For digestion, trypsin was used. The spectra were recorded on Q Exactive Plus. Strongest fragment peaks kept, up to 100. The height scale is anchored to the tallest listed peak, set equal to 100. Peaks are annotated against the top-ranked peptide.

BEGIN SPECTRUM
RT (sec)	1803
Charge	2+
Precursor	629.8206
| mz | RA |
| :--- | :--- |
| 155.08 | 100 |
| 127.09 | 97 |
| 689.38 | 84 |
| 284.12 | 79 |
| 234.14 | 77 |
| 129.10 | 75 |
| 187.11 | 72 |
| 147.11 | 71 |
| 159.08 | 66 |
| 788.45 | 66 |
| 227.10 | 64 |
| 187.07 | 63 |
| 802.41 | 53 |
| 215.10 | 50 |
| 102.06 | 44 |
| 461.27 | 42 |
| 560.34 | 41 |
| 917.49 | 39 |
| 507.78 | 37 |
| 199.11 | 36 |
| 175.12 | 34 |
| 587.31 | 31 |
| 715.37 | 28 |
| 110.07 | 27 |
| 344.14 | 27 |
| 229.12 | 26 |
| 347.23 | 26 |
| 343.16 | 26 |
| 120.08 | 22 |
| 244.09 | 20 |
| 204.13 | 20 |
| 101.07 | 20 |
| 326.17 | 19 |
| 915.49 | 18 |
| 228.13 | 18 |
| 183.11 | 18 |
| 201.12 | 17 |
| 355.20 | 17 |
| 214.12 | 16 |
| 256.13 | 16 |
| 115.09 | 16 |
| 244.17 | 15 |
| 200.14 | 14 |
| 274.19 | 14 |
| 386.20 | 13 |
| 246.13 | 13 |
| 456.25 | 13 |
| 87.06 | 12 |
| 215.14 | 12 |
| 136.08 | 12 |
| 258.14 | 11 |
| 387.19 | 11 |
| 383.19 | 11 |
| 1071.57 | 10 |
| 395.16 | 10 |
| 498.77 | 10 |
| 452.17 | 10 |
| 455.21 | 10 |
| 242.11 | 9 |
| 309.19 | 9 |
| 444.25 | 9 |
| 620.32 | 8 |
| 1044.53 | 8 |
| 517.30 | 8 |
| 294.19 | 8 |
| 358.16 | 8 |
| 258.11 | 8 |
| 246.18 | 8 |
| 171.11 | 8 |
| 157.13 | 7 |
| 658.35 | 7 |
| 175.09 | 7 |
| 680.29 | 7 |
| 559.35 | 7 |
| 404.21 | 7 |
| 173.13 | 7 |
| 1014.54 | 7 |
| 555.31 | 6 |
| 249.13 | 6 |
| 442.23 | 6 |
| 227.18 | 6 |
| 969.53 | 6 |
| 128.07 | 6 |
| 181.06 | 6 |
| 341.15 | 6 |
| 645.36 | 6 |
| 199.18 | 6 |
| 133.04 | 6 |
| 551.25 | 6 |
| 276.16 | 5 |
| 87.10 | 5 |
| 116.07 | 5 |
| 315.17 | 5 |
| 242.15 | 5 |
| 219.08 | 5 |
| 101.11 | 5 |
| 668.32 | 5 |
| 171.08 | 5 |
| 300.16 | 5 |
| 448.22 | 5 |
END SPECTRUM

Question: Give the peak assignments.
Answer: 175.12 -> y1 | 274.19 -> y2 | 587.31 -> y5 | 658.35 -> y6 | 715.37 -> y7 | 802.41 -> y8 | 915.49 -> y9 | 1044.53 -> y10 | 215.10 -> b2 | 344.14 -> b3 | 386.20 -> y3-NH3 | 187.11 -> a2 | 102.06 -> E immonium

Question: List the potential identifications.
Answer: DVELSGAPSEVR (0.90)
Probably co-isolated: GEGPEVEVNLSK [z=2] - 147.11 -> y1 | 187.07 -> b2 | 234.14 -> y2 | 244.09 -> b3 | 341.15 -> b4 | 347.23 -> y3 | 461.27 -> y4 | 560.34 -> y5 | 689.38 -> y6 | 788.45 -> y7 | 917.49 -> y8 | 1071.57 -> y10